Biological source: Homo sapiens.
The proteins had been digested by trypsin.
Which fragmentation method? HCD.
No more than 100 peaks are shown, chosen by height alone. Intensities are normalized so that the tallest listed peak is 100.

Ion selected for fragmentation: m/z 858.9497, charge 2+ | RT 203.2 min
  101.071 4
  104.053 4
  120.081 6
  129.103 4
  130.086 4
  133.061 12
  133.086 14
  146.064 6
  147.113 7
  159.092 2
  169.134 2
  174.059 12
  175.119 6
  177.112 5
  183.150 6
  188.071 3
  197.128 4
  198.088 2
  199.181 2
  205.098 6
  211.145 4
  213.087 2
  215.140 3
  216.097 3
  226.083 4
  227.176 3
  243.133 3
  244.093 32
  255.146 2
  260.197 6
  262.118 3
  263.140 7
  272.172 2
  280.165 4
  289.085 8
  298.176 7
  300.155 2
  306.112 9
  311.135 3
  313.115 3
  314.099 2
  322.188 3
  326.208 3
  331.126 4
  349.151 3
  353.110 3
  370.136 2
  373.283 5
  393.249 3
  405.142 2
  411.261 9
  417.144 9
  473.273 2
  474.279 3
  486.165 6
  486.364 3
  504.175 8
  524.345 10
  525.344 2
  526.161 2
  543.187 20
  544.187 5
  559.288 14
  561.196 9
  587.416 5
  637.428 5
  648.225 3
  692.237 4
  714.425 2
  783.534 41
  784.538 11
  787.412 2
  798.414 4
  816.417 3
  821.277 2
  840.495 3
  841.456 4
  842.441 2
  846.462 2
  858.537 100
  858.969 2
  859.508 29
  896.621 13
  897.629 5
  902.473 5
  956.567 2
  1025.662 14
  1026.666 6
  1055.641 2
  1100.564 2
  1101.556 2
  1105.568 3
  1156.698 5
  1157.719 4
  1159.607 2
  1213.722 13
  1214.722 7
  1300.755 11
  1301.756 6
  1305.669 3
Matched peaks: 147.113 y1, 260.197 y2, 373.283 y3, 486.364 y4, 587.416 y5, 783.534 y7, 896.621 y8, 1025.662 y9, 1156.698 y10, 1213.722 y11, 1300.755 y12, 174.059 b1, 289.085 b2, 417.144 b3, 504.175 b4, 561.196 b5, 692.237 b6, 821.277 b7, 129.103 y1-H2O, 130.086 y1-NH3, 486.165 b4-H2O, 543.187 b5-H2O, 146.064 a1, 169.134 int PV-CO, 183.150 int IP-CO, 197.128 int PV, 198.088 int QS-H2O, 199.181 int LI-CO, 211.145 int IP, 215.140 int TL, 216.097 int QS, 227.176 int LI, 243.133 int EI, 244.093 int DQ, 280.165 int PVT-H2O, 298.176 int PVT, 313.115 int DQS-H2O, 331.126 int DQS, 405.142 int SGME, 411.261 int IPVT, 524.345 int PVTLI, 637.428 int PVTLII, 101.071 immonium Q, 104.053 immonium M, 525.344 int PVTLI iso1, 544.187 b5-H2O iso1, 784.538 y7 iso1, 897.629 y8 iso1, 1026.666 y9 iso1, 1214.722 y11 iso1, 1301.756 y12 iso1
Putative peptide: [+42.0106]-MDQSGMEIPVTLIIK
Estimated confidence: high
Alternatives: none close
Precursor error: +0.6 ppm | Explained intensity: 54% | Cleavages seen: 13 of 14 | Taxon: Homo sapiens